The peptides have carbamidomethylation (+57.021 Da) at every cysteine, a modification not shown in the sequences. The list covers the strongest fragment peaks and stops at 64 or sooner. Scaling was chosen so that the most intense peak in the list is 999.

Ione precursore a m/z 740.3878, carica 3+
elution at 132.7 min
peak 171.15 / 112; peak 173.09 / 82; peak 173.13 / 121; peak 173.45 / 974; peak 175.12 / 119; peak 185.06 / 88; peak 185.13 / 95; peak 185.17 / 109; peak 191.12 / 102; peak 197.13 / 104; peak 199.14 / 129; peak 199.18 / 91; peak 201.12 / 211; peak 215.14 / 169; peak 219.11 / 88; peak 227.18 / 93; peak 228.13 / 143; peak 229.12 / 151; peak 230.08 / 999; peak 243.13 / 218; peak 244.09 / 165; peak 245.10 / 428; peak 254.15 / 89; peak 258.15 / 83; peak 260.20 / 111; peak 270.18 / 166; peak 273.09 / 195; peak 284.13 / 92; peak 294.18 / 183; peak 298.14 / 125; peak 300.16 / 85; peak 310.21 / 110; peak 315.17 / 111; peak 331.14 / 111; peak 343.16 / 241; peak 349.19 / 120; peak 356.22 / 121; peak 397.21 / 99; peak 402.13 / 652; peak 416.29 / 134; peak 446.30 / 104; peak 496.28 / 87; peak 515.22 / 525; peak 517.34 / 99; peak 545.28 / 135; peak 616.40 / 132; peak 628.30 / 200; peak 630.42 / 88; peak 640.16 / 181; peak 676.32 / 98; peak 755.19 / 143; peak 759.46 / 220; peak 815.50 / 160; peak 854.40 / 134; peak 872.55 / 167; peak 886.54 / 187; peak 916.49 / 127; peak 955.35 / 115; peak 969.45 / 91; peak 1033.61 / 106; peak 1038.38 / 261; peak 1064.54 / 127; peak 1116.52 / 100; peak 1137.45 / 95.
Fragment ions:
| m/z | ion |
|---|---|
| 446.30 | y4 |
| 517.34 | y5 +A |
| 630.42 | y6 +I |
| 759.46 | y7 +E |
| 872.55 | y8 +L |
| 230.08 | b3 +GDG |
| 215.14 | y4-NH3++ |
First choice: GDGFIGEDVTENILEIASIVK (confidence 0.90)
Share of listed intensity explained: 16%; Bond coverage: 6 of 20; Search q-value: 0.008; Taxon: Fusobacterium nucleatum; Precursor neutral mass: 2218.142 Da; Order not shown by the fragments: G1-G3, F4-I13, S18-K21

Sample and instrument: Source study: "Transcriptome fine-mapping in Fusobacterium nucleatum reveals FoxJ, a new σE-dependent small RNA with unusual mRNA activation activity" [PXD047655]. Biological source: Fusobacterium nucleatum subsp. nucleatum ATCC 23726. The sample: strain: ATCC 23726; material: cells; genome: NZ_CP028109.1. Proteolysis: trypsin. Precursors were fragmented using HCD; instrument: Orbitrap Fusion.